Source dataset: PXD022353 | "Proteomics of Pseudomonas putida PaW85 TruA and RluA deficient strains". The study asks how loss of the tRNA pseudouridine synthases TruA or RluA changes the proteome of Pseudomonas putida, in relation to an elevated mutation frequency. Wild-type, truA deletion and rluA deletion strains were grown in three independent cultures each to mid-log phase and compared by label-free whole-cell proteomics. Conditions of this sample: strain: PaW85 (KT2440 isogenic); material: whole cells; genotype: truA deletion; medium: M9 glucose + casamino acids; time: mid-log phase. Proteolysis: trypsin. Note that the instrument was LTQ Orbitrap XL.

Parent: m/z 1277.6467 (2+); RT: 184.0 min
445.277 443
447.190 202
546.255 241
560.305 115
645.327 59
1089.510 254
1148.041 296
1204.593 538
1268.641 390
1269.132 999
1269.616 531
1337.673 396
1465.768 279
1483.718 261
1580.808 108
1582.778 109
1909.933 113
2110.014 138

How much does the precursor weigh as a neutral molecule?
2553.279 Da, where the mass equals 2 times (m/z − 1.00728).

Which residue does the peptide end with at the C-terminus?
K (lysine).

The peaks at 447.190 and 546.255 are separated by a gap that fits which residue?
The observed gap, 99.065, agrees with the residue mass of valine (V), 99.068.

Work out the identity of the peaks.
y4 = 445.277 | y5 +D = 560.305 | y12 = 1337.673 | y13 +K = 1465.768 | y14 +D = 1580.808 | b4 = 447.190 | b5 +V = 546.255 | b6 +V = 645.327 | b10 = 1089.510 | b13 +KHE = 1483.718 | b14 +V = 1582.778 | b19 = 2110.014 | b21 2+ +NA = 1148.041 | b22 2+ +I = 1204.593 | prec-H2O 2+ = 1268.641 | prec-NH3 2+ = 1269.132

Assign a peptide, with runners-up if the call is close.
PSFDVVSELDKHEVQNAVDNAIK
Probability correct: 99%
Next best: none close

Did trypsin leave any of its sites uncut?
The chain stayed uncut after K11, which makes 1.

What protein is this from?
Nucleotide-binding protein PP_1352 (PP_1352, P59560), residues 2 to 24.

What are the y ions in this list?
y4, y5, y12, y13 and y14.

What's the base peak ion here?
For m/z 1269.132, the assignment is prec-NH3 2+: the whole peptide after loss of ammonia.